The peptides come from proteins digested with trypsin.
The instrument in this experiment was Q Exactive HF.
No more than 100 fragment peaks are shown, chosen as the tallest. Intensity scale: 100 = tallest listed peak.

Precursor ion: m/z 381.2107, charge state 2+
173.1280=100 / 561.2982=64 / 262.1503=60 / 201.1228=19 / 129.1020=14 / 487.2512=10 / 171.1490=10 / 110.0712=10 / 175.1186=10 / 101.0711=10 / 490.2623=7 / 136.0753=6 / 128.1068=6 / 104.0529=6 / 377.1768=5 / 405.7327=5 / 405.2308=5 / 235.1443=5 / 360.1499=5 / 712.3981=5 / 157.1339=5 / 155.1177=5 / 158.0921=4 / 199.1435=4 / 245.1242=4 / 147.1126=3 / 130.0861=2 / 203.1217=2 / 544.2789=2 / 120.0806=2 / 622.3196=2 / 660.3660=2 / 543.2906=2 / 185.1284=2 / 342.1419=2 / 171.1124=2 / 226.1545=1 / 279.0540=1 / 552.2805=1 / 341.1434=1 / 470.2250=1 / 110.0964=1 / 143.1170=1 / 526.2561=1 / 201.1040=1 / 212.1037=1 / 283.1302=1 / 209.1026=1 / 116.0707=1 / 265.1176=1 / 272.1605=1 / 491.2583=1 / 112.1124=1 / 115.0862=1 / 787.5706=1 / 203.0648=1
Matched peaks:
mz,ion
143.1170,internal-VA-CO
157.1339,internal-AI-CO
158.0921,y1-NH3
171.1124,internal-VA
173.1280,a2
175.1186,y1
185.1284,internal-AI
201.1228,b2
203.0648,internal-DS
245.1242,y2-NH3
262.1503,y2
272.1605,b3
360.1499,y3-NH3
377.1768,y3
490.2623,y4
543.2906,y5-H2O
561.2982,y5
660.3660,y6
Top candidate: TVAIDSR (prob. 0.99)
Mods: none | Elemental formula: C31H56N10O12 | Theoretical neutral mass: 760.4079 Da | Precursor mass error: -1.4 ppm | Share of listed intensity explained: 68% | Neutral mass: 760.407 Da | Residues whose order the peaks leave open: none